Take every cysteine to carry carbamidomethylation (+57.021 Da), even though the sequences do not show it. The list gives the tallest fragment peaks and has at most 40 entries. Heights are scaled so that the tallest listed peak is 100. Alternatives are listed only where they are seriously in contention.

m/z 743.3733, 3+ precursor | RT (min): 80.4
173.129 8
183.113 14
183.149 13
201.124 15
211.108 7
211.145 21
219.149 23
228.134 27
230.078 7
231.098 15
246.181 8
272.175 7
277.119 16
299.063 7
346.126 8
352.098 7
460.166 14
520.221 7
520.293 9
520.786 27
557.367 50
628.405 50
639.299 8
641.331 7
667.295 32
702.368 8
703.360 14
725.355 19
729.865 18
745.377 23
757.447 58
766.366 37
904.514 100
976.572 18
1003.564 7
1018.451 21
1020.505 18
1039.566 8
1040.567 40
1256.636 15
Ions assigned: 246.181 = y2 +VK, 557.367 = y5 +PTI, 628.405 = y6 +A, 757.447 = y7 +E, 904.514 = y8 +F, 667.295 = b5, 766.366 = b6 +V, 702.368 = b6-CH4SO, 219.149 = a2, 639.299 = a5, 173.129 = internal-VT-CO, 183.113 = internal-VT-H2O, 201.124 = internal-VT, 230.078 = internal-DN, 231.098 = internal-TE, 277.119 = internal-FE, 346.126 = internal-TED, 460.166 = internal-TEDN
ID: FVCM[+15.9949]LVTEDNVFEAPTIVK 0.60; alternatively FVCM[+15.9949]LVTEDNVFEAPTLVK 0.30
The I/L forms fit the peaks equally well.

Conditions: The study's record names Homo sapiens and Mus musculus. PSD fractionation (sucrose/Triton/deoxycholate) or antibody immunoprecipitation from cortex lysate; SDS-PAGE, gel slices trypsin-digested, peptides extracted, stage-tip desalting; nanoLC (EASY-nLC1200) on Q Exactive Plus Orbitrap. The sample: strain: hiPSC-derived induced neurons; material: induced neurons; time: 3 weeks; extract: postsynaptic density fraction. The digest was prepared with trypsin. Fragmentation: HCD.